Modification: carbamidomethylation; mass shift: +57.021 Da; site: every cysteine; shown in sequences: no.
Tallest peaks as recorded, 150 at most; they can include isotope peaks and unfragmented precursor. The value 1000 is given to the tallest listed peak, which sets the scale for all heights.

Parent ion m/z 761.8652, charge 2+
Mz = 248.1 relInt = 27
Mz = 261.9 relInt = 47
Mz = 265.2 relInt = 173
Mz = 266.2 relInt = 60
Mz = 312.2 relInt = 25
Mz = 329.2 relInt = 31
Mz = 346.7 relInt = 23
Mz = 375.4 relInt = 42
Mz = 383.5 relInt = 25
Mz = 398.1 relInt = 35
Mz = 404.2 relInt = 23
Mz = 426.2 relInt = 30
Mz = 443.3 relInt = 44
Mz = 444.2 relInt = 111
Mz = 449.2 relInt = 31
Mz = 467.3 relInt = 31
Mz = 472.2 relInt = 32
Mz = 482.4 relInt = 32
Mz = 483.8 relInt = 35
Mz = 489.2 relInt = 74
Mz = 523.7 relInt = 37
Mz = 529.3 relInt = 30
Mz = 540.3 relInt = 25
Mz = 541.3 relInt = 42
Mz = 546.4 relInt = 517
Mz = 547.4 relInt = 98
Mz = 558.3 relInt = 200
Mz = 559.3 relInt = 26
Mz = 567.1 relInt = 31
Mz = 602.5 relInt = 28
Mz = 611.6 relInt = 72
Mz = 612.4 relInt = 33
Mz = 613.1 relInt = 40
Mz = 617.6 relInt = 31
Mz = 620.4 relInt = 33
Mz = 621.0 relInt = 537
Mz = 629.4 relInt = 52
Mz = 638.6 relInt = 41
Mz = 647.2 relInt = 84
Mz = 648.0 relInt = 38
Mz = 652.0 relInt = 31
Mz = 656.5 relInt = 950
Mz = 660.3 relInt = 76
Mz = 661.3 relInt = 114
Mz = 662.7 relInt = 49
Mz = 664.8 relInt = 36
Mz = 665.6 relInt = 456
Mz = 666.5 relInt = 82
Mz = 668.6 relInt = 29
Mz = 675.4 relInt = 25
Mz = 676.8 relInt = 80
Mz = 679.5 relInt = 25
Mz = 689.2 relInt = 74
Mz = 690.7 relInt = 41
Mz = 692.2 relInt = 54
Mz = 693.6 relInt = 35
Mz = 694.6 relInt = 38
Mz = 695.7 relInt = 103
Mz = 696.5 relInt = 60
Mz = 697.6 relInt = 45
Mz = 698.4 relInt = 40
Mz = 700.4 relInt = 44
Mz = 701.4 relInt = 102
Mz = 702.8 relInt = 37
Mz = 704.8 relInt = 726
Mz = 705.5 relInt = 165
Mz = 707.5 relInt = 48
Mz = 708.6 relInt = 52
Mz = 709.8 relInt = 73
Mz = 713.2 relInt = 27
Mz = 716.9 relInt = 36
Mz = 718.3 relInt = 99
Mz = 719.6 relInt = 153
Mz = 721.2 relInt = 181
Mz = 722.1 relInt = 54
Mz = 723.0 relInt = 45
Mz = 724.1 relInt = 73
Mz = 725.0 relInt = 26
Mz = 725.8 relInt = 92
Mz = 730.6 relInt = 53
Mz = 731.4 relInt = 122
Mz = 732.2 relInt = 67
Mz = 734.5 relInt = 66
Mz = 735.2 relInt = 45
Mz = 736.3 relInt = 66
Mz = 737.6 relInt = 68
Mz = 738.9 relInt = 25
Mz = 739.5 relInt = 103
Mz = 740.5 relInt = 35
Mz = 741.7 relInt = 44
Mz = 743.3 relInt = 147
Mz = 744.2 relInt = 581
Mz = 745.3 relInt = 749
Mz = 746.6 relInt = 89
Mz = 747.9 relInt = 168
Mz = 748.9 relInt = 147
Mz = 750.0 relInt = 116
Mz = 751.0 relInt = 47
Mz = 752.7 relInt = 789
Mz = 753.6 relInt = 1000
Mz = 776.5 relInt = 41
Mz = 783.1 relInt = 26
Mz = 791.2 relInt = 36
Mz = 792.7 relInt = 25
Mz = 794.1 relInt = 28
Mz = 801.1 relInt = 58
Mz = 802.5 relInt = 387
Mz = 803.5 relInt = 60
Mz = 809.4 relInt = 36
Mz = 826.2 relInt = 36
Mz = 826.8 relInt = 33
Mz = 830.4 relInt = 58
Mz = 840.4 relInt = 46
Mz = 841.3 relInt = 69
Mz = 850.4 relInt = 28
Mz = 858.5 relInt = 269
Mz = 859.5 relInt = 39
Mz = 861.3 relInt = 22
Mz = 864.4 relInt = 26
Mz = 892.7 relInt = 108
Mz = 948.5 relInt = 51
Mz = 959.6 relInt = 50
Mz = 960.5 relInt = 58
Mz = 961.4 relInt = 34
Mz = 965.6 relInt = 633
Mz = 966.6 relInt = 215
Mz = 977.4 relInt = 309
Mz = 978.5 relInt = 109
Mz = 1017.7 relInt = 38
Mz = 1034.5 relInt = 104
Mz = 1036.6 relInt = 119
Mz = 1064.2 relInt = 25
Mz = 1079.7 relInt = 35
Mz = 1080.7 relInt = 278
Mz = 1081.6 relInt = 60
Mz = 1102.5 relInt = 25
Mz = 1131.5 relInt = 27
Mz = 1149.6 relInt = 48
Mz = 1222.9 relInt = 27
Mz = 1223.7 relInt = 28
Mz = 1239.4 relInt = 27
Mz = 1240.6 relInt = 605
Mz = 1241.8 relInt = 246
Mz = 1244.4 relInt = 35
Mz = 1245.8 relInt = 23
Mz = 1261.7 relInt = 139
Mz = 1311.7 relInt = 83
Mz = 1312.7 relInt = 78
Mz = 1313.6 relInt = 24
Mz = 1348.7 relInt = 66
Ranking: {"NPACDYHLGNISR[+6.0201]": "99%"}
Modifications: a heavy SILAC label on R13
Calculated monoisotopic mass: 1521.7090 Da
Precursor error: +4.5 ppm
Backbone bonds with an ion: 7 of 12
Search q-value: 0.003
Organism: Saccharomyces cerevisiae
Assigned peaks:
ion	m/z
b3-H2O	265.2
b4-NH3	426.2
b4	443.3
b5-H2O	540.3
b5-NH3	541.3
b5	558.3
b5 iso1	559.3
y10(2+)	621.0
y11(2+)	656.5
y6	665.6
y6 iso1	666.5
y12(2+)	704.8
b6	721.2
b6 iso1	722.1
prec-H2O(2+)	752.7
y7	802.5
y7 iso1	803.5
b7-H2O	840.4
b7-NH3	841.3
b7	858.5
b7 iso1	859.5
y8-NH3	948.5
y8	965.6
y8 iso1	966.6
y9	1080.7
y9 iso1	1081.6
y10	1240.6
y10 iso1	1241.8
y11	1311.7
y11 iso1	1312.7

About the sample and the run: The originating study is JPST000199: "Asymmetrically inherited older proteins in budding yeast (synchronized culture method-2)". Derived from Saccharomyces cerevisiae. Virgin G1 cells cell-surface biotinylated, one synchronized cycle with stable-isotope amino acid labelling of new proteins; mothers and daughters separated; proteins fractionated (24 fractions) and analysed by LC-MS/MS on LTQ Orbitrap. Cleavage enzyme: trypsin. Data were collected on LTQ Orbitrap. Expect fragment mass errors of up to 0.5 m/z.